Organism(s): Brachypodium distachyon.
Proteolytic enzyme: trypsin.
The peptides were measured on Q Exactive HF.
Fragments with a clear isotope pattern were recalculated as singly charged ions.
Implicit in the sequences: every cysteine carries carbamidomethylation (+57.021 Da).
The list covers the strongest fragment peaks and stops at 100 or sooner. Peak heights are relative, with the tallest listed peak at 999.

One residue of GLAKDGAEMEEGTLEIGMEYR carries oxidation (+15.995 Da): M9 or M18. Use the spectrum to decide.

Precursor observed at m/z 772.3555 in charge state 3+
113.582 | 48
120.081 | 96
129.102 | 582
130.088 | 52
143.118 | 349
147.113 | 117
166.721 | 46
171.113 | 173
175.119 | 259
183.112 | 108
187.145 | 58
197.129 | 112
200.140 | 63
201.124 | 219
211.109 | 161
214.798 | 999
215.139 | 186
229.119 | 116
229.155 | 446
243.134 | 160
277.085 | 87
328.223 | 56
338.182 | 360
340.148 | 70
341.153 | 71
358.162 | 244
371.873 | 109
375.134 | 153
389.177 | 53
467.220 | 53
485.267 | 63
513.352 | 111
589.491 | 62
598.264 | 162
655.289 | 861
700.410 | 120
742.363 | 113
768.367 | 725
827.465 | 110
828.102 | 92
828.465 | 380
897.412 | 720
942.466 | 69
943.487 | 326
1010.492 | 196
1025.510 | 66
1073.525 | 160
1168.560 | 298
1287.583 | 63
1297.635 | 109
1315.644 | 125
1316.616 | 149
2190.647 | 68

The site is M9: GLAKDGAEM(+15.99)EEGTLEIGMEYR. Judged by y5 at 655.289, y6 at 768.367 and y7 at 897.412, the fit is to M9 and not to M18.

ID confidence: near certain, 99%
What each peak is:
  175.119 y1
  338.182 y2
  467.220 y3
  598.264 y4
  655.289 y5
  768.367 y6
  897.412 y7
  1010.492 y8
  1168.560 y10
  171.113 b2
  485.267 b5
  742.363 b8
  143.118 a2
  187.145 internal TL-28
  197.129 internal TL-18
  200.140 internal AK
  215.139 internal TL
  243.134 internal LE
  277.085 internal EM(+15.99)